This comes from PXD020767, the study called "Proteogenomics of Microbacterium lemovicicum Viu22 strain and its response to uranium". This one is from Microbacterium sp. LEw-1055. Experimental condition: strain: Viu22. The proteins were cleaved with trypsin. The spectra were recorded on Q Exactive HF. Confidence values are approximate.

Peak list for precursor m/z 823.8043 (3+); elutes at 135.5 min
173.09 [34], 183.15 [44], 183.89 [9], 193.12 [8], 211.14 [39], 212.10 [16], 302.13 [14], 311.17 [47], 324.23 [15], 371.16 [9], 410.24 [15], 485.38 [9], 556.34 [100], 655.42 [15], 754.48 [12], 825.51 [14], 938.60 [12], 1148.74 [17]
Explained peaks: 556.34 y5, 655.42 y6, 754.48 y7, 825.51 y8, 938.60 y9, 1148.74 y11, 173.09 b2, 302.13 b3, 371.16 b4-H2O, 183.15 int(PL-CO), 211.14 int(PL), 212.10 int(PN), 311.17 int(VPN), 324.23 int(PLL), 410.24 int(VVPN)
Leading candidate: TAESVLAASVASAYPLLAVVPNVVK
Reliability: high, 90%
Modifications: none
Elemental formula: C113H189N27O34
Mass error: +0.8 ppm
Share of listed intensity explained: 94%
Bonds covered: 8 of 24
Order not fixed by the main ion series: T1-A2, S4-Y14, P15-L16, P21-K25